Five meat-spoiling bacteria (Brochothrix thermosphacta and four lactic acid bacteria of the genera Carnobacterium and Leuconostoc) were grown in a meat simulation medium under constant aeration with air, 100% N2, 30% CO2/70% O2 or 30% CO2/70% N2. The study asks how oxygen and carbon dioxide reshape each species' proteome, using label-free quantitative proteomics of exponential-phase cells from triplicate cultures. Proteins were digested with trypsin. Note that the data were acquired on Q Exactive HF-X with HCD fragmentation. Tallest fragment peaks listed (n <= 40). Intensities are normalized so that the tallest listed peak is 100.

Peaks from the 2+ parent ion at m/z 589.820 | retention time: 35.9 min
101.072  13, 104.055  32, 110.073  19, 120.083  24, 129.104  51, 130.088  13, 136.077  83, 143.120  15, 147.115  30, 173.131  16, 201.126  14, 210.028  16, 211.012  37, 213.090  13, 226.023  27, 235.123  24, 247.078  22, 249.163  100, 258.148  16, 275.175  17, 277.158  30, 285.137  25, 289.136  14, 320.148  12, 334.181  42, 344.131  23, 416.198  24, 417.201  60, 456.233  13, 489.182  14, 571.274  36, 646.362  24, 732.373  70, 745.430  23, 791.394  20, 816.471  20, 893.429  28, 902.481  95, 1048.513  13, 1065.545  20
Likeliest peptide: IYGIGNNTAQK (confident, 99%)
Monoisotopic mass: 1177.6091 Da; Explained intensity: 50%; Backbone bonds with an ion: 6 of 10; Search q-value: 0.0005; Protein match: Small ribosomal subunit protein uS13 (rpsM, A0AB35FZL1); Species: Leuconostoc gelidum; Measured neutral mass: 1177.625 Da; Residues whose order the peaks leave open: I4-N7, T8-A9
Peak identities:
101.072 imm(Q)
129.104 y1-H2O
130.088 y1-NH3
136.077 imm(Y)
147.115 y1
249.163 a2
258.148 y2-NH3
275.175 y2
277.158 b2
334.181 b3
732.373 b7
902.481 y9
1048.513 y10-NH3
1065.545 y10